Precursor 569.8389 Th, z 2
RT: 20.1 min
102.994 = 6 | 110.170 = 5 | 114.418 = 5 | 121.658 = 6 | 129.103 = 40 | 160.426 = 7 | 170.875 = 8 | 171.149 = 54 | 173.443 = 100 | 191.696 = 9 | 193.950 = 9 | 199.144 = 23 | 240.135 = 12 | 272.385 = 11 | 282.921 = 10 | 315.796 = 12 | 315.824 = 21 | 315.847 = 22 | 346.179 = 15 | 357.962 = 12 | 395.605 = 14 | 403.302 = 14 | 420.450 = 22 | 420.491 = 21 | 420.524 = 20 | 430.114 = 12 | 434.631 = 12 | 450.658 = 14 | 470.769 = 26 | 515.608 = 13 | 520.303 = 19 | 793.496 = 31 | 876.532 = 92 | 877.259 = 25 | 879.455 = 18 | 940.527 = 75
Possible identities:
1) VVM[+15.9949]YVQKKK, 0.99
Modified residues: oxidation on M3
Theoretical neutral mass: 1137.6580 Da
Error: +4.6 ppm
Cleavages seen: 4 of 8
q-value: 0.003
Species: Homo sapiens
Neutral mass: 1137.663 Da
Stretches of unproven order: Y4-Q6
Peak annotations: 876.532 is y7-CH4SO, 940.527 is y7, 171.149 is a2, 129.103 is y1-H2O, 793.496 is y6, 470.769 is y7++, 199.144 is b2, 520.303 is y8++, 346.179 is b3, 403.302 is y3

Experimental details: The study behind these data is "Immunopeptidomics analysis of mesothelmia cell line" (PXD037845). The sample is from Homo sapiens. No protease step here; the peptides were measured undigested. The instrument was Orbitrap Fusion.